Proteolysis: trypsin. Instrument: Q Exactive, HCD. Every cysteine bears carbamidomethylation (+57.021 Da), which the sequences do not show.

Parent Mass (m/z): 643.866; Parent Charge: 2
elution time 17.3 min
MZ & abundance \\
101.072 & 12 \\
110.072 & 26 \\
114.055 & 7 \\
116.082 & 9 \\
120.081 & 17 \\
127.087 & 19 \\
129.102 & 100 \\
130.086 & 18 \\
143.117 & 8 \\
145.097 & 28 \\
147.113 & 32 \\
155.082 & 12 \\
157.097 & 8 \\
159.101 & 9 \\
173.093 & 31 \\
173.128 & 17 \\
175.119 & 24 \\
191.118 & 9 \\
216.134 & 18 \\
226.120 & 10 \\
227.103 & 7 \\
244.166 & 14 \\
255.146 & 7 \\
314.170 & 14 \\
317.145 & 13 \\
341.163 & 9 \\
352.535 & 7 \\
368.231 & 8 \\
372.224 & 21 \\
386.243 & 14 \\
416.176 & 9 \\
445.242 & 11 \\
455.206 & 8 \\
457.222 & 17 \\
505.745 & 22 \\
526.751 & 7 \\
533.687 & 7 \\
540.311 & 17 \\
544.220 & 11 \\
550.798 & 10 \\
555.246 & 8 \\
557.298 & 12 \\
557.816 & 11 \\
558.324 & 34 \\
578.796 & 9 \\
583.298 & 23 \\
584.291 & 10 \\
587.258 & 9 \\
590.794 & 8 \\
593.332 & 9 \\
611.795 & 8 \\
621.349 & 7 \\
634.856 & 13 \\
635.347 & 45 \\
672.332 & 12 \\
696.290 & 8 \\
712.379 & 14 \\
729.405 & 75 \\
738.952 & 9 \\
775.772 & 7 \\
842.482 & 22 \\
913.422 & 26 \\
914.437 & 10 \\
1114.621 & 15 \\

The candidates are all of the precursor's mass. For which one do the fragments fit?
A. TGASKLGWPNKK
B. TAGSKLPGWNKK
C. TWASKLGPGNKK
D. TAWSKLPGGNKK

TAGSKLPGWNKK, choice B. Compare the matched b and y ions: 7 for A, 10 for B, 2 for C and 5 for D.

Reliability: firm
Peak assignments: 129.102 y1-H2O | 130.086 y1-NH3 | 145.097 a2 | 147.113 y1 | 155.082 b2-H2O | 173.093 b2 | 216.134 internal SK | 317.145 b4 | 341.163 internal PGW | 372.224 y3-NH3 | 445.242 b5 | 455.206 internal PGWN | 540.311 b6-H2O | 557.816 y10++ | 558.324 b6 | 583.298 internal PGWNK | 593.332 y11++ | 634.856 parent-H2O++ | 635.347 parent-NH3++ | 712.379 y6-NH3 | 729.405 y6 | 842.482 y7 | 1114.621 y10